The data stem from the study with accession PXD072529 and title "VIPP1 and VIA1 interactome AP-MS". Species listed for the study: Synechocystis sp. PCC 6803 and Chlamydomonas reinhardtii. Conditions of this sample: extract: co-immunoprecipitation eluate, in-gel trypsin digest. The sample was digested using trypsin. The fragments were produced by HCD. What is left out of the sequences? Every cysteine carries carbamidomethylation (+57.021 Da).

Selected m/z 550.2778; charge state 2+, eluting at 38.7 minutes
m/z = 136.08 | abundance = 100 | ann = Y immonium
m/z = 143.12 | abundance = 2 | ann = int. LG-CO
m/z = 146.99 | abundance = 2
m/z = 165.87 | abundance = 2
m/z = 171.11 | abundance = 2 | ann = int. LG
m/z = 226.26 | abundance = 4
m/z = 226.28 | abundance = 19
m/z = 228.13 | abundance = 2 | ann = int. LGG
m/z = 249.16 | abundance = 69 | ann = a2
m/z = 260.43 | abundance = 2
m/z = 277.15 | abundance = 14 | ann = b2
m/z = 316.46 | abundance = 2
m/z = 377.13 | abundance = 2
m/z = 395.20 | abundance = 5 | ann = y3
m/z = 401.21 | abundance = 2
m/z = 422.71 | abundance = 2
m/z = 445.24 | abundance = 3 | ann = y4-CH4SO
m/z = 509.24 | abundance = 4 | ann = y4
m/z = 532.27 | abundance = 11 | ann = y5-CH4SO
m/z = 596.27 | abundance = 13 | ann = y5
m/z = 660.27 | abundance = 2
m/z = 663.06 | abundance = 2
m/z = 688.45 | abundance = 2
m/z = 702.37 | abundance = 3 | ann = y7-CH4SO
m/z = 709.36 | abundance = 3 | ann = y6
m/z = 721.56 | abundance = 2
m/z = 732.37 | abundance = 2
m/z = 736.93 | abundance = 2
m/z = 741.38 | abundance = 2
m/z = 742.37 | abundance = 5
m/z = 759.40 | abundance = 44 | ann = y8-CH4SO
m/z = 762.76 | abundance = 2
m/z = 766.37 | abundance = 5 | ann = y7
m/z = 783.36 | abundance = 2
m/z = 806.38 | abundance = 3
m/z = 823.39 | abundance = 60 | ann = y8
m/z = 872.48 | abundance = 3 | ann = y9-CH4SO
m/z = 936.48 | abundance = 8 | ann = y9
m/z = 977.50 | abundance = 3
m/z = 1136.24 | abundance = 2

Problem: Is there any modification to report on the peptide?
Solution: Yes, report oxidation on M8.

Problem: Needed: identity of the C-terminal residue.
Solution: The residue is lysine (K).

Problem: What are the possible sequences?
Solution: YLGGISNM(ox)TK (near certain, 99%)

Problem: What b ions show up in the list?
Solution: b2.

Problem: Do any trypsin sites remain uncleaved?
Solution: The peptide contains none.